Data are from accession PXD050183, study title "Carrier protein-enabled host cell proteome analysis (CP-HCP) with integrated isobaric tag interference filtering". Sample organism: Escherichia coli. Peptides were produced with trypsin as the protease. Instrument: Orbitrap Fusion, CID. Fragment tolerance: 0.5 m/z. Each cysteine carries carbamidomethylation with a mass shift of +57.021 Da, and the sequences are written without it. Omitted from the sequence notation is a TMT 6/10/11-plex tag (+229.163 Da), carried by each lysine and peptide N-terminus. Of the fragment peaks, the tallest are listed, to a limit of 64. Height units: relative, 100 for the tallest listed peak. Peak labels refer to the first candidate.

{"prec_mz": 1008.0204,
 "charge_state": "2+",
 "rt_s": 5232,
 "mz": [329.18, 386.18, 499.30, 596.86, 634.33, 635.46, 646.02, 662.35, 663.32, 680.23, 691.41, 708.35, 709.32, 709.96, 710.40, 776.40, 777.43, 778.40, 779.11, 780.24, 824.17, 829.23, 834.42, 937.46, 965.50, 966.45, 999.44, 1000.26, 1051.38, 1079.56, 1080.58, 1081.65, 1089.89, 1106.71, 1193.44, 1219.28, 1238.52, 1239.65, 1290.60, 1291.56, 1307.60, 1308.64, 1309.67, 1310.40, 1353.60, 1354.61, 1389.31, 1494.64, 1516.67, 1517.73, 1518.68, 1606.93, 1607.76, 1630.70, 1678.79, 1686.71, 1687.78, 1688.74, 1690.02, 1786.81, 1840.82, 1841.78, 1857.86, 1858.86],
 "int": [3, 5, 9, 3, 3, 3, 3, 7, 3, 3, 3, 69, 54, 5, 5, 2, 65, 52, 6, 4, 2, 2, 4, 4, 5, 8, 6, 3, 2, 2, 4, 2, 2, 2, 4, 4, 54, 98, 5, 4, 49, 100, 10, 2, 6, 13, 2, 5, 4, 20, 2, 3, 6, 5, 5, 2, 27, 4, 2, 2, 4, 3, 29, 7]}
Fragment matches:
329.18,b1
386.18,b2
499.30,b3
634.33,a4
662.35,b4
663.32,b4 isotope
691.41,y5-NH3
708.35,y5
777.43,b5
834.42,b6
937.46,a7
965.50,b7
1079.56,b8
1238.52,y10
1290.60,b10-NH3
1291.56,b10-NH3 isotope
1307.60,b10
1353.60,y11
1516.67,y12
1686.71,y14
1840.82,b14
1841.78,b14 isotope
Proposed sequence: VGLYDGMNLDWLAYR
Posterior probability: 99%
Formula: C90[13C]4H140N21[15N]O25S | Calculated monoisotopic mass: 2014.0185 Da | Observed mass: 2014.026 Da | Termini: one end was not made by the enzyme